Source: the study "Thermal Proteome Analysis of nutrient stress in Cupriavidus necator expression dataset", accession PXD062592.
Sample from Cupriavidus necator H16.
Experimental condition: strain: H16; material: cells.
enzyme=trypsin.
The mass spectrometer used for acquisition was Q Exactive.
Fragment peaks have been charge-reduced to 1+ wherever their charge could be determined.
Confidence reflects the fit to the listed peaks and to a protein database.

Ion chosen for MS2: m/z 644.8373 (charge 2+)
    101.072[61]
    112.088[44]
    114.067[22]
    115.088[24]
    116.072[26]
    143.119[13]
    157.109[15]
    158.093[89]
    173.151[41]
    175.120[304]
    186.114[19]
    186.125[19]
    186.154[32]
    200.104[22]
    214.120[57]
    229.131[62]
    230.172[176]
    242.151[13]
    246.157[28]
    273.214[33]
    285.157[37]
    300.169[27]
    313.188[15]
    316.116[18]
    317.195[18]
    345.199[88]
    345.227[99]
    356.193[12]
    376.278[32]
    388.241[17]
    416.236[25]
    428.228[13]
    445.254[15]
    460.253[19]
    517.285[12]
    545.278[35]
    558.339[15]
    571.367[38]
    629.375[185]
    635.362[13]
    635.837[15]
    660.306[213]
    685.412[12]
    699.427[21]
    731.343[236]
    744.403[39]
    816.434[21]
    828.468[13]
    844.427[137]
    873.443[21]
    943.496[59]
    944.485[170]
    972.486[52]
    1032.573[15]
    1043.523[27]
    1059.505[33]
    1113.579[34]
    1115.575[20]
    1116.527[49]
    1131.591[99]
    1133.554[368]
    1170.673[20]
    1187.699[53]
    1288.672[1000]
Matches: {"[TMT6plex]-DAEDAIQAAR": 0.99}
PTMs: a TMT 6/10/11-plex tag on the N-terminus | Formula: C50[13C]4H90N15[15N]O20 | Theoretical neutral mass: 1287.6622 Da | Mass error: -1.7 ppm | Matched intensity: 71% | Organism: Cupriavidus necator | Neutral mass: 1287.660 Da
Peak annotations:
175.120 y1
246.157 y2
317.195 y3
445.254 y4
558.339 y5
629.375 y6
744.403 y7
873.443 y8
944.485 y9
345.199 b1
416.236 b2
545.278 b3
660.306 b4
731.343 b5
844.427 b6
972.486 b7
1043.523 b8
157.109 y1-H2O
158.093 y1-NH3
229.131 y2-NH3
300.169 y3-NH3
428.228 y4-NH3
388.241 a2
517.285 a3
816.434 a6
635.837 precursor-H2O++
1288.672 precursor
200.104 int QA
242.151 int IQ
313.188 int AIQ
316.116 int AED
101.072 Q immonium
112.088 R-NH3 immonium
230.172 whole tag